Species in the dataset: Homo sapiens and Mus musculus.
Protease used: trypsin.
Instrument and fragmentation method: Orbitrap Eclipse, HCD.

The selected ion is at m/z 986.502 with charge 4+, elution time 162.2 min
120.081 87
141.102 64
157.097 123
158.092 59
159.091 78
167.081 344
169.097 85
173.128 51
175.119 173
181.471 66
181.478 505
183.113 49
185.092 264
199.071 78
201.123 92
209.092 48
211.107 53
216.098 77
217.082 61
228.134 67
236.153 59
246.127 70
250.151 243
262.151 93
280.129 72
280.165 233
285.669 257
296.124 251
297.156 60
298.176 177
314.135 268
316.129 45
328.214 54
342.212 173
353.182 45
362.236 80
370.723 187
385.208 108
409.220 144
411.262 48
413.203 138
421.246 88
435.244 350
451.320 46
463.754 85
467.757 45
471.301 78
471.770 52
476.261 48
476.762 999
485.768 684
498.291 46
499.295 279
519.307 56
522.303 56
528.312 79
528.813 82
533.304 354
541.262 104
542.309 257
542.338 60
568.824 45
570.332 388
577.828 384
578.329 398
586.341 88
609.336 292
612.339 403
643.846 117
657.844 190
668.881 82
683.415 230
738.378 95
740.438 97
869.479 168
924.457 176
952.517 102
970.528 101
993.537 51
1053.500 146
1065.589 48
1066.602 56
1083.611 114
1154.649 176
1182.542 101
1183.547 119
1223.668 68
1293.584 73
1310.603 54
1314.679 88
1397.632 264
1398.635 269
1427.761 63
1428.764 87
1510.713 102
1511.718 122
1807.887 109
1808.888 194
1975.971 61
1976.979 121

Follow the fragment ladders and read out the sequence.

The neutral mass is 3941.979 Da for the 4+ precursor at m/z 986.502.

Start at 19.018 (water plus a proton) and follow the y series from the C-terminus:
y1 175.119: +156.101 = R
y2 262.151: +87.032 = S
y3 409.220: +147.069 = F
y4 522.303: +113.083 = L/I
y5 609.336: +87.033 = S
y6 738.378: +129.042 = E
y7 924.457: +186.079 = W
y8 1053.500: +129.043 = E
y9 1182.542: +129.042 = E
y10 1310.603: +128.061 = Q
y11 1397.632: +87.029 = S
y12 1510.713: +113.081 = L/I
y(n) 1807.887: +297.174 = a stretch that the mass alone does not identify
y(n) 1975.971: +168.084 = possibly A + P
Gap between the last y ion and the whole peptide (MH+): 1967.02 = a stretch that the mass alone does not identify

b ions, from the N-terminus, starting at a proton (1.007):
b1 362.236: +361.229 = G with the terminal +304.21
b2 499.295: +137.059 = H
b3 570.332: +71.037 = A
b4 683.415: +113.083 = L/I
b5 740.438: +57.023 = G
b6 869.479: +129.041 = E
b7 970.528: +101.049 = T
b8 1083.611: +113.083 = L/I
b9 1154.649: +71.038 = A
b10 1314.679: +160.030 = C(+57.02)
b11 1427.761: +113.082 = L/I

Given the precursor mass, the b ion at 1427.761 and the y ion at 1975.971 break bonds that are 540.26 apart: a stretch that the mass alone does not identify

Sequence with mass gaps: (tmtpro)-GHALGETLAC(cam)L<540.26><168.084><297.174>LSQEEWESLFSR. Read L as L or I.

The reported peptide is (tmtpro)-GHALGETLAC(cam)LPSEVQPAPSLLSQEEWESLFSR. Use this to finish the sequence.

Gap 540.26 -> PSEVQ (540.254)
Gap 168.084 -> PA (168.090)
Gap 297.174 -> PSL (297.169)
The peptide's calculated mass is 3941.979 Da.

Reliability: 99%
Peak labels: {"imm. F": 120.081, "int PA-CO": 141.102, "int PS-CO": 157.097, "y_1-NH3": 158.092, "imm. W": 159.091, "int PS-H2O": 167.081, "int PA": 169.097, "int SL-CO": 173.128, "y_1": 175.119, "int SL-H2O": 183.113, "int PS": 185.092, "int SE-H2O": 199.071, "int SL": 201.123, "int SQ": 216.098, "int SE": 217.082, "int VQ": 228.134, "b_2²⁺": 250.151, "y_2": 262.151, "int LPS-H2O": 280.165, "b_3²⁺": 285.669, "int PSE-H2O": 296.124, "int QPA": 297.156, "int LPS": 298.176, "int PSE": 314.135, "int EW": 316.129, "b_4²⁺": 342.212, "int PAPS": 353.182, "b_1": 362.236, "b_5²⁺": 370.723, "y_3": 409.220, "int PSLL": 411.262, "int PSEV": 413.203, "b_6²⁺": 435.244, "a_2": 471.301, "b_7-H2O²⁺": 476.762, "b_7²⁺": 485.768, "int PSLLS": 498.291, "b_2": 499.295, "y_4": 522.303, "b_8-H2O²⁺": 533.304, "int PSEVQ": 541.262, "b_8²⁺": 542.309, "a_3": 542.338, "b_9-H2O²⁺": 568.824, "b_3": 570.332, "b_9²⁺": 577.828, "b_9²⁺+i": 578.329, "y_5": 609.336, "b_10²⁺": 657.844, "b_4": 683.415, "y_6": 738.378, "b_5": 740.438, "b_6": 869.479, "y_7": 924.457, "b_7-H2O": 952.517, "b_7": 970.528, "y_8": 1053.500, "b_8": 1083.611, "b_9": 1154.649, "y_9": 1182.542, "y_9+i": 1183.547, "y_10-NH3": 1293.584, "y_10": 1310.603, "b_10": 1314.679, "y_11": 1397.632, "y_11+i": 1398.635, "b_11": 1427.761, "b_11+i": 1428.764, "y_12": 1510.713, "y_12+i": 1511.718, "y_15": 1807.887, "y_15+i": 1808.888, "y_17": 1975.971, "y_17+i": 1976.979}